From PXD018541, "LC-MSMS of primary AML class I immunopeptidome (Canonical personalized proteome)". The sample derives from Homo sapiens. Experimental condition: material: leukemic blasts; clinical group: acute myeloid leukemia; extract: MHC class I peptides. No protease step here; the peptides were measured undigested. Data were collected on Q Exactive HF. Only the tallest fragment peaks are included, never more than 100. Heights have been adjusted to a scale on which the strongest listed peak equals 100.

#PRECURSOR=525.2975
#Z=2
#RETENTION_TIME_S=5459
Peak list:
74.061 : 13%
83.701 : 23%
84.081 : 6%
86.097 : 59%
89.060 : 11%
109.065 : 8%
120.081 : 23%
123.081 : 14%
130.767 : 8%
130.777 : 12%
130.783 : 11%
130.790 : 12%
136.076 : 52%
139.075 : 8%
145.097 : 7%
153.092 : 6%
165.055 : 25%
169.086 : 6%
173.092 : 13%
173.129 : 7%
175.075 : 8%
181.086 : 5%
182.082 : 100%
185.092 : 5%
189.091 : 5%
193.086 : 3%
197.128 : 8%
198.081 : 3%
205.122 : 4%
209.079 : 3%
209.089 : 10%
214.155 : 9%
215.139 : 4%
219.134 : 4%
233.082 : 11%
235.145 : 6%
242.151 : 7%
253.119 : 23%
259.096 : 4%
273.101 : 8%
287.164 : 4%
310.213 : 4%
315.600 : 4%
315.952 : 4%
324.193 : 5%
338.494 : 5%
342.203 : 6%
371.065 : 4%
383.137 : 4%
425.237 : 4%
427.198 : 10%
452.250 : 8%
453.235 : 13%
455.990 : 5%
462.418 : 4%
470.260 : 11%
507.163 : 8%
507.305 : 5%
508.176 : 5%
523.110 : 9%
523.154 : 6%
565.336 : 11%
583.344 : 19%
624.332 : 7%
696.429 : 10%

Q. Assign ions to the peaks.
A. y1 182.082 | y2 253.119 | b2 242.151 | b4 470.260 | b5 583.344 | b6 696.429 | b3-NH3 324.193 | b4-H2O 452.250 | b4-NH3 453.235 | b5-H2O 565.336 | a2 214.155 | int TA-CO 145.097 | int TA 173.092 | int LT-H2O 197.128 | int LT 215.139 | int IVE 342.203 | imm(T) 74.061 | imm(L/I) 86.097 | imm(Y) 136.076

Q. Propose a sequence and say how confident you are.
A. QIVEILTAY, firm

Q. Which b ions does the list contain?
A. b2, b4, b5 and b6.

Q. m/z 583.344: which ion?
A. The peak at m/z 583.344 belongs to b5, i.e. the first 5 residues (QIVEI), charge 1+.

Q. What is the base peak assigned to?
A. m/z 182.082 is labelled y1, which refers to the last residue (Y), charge 1+.

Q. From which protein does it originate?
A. MICOS complex subunit MIC60 (IMMT, Q16891), residues 736 to 744.